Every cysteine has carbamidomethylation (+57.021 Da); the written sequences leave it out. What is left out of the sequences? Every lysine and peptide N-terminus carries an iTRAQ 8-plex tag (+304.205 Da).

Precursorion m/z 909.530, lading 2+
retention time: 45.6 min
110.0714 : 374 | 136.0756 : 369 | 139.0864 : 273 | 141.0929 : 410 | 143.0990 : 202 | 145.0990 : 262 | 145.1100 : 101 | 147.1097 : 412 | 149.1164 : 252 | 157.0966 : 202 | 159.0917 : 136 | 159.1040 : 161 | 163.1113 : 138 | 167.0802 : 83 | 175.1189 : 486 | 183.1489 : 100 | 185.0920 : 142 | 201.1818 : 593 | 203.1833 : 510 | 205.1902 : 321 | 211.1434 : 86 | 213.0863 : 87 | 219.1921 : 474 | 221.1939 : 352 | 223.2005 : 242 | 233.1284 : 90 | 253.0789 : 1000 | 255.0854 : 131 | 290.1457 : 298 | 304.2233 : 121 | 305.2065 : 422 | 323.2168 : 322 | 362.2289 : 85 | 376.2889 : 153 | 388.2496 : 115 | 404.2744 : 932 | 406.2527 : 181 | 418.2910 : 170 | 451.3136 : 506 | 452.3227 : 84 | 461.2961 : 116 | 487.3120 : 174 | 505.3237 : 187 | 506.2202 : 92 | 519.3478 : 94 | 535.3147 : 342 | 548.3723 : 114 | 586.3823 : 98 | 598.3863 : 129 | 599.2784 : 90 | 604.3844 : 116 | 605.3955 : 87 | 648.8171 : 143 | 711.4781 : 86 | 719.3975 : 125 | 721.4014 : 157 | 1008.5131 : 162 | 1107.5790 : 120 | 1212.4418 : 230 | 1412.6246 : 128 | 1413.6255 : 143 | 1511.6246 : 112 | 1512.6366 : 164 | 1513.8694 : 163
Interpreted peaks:
* 406.2527 = b1
* 451.3136 = y1
* 461.2961 = y5-H2O++
* 519.3478 = b2
* 598.3863 = y2
* 711.4781 = y3
* 721.4014 = b4
* 1008.5131 = b7
* 1107.5790 = b8
Putative peptide: TISDASEVLFK, probability 90%
Backbone bonds with an ion: 7 of 10; Protein's organism: Penaeus vannamei; Measured neutral mass: 1817.045 Da; Stretches of unproven order: S3-D4, A5-E7

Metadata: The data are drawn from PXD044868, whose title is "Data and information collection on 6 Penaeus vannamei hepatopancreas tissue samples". This sample is of Penaeus vannamei origin. Recorded for this sample: material: hepatopancreas; treatment: white spot syndrome virus infection; time: 12 h post infection. Proteins were proteolysed with trypsin. Run on Q Exactive HF.